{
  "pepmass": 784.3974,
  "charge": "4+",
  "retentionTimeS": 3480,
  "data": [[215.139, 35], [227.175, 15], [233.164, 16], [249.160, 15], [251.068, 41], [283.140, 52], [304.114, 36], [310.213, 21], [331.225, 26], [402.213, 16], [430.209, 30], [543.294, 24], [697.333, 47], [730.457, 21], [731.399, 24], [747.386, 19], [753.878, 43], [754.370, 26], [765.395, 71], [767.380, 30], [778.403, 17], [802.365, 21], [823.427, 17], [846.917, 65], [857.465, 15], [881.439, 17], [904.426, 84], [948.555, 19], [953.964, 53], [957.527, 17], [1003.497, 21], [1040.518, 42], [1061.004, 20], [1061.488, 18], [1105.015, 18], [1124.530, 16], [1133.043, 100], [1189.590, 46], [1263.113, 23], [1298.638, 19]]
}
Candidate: ITIPNAFIGSDVVDWLYSHVEGFQDRR (confidence 0.99)
Modifications: none
Molecular formula: C143H212N38O42
Precursor error: -0.5 ppm
Cleavages seen: 14 of 26
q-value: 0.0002
Precursor neutral mass: 3133.560 Da
Residues the ladder does not order: I1-T2, I3-N5, G9-S10, Y17-E21, G22-D25
Peak annotations: 331.23 y2, 778.40 y6, 697.33 y11++, 753.88 y12++, 846.92 y13++, 904.43 y14++, 953.96 y15++, 1003.50 y16++, 1061.00 y17++, 1133.04 y19++, 1189.59 y20++, 1263.11 y21++, 1298.64 y22++, 215.14 b2, 1124.53 y19-NH3++, 310.21 b3-H2O, 283.14 internal-PNA, 430.21 internal-PNAF, 543.29 internal-PNAFI

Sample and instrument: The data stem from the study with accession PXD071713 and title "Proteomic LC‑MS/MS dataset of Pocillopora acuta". The sample was sourced from Pocillopora acuta. Conditions of this sample: material: whole larvae (pool of 10); time: stage 4 settler. The protease used was trypsin. Mass spectrometer: Q Exactive HF. Fragmentation method: HCD.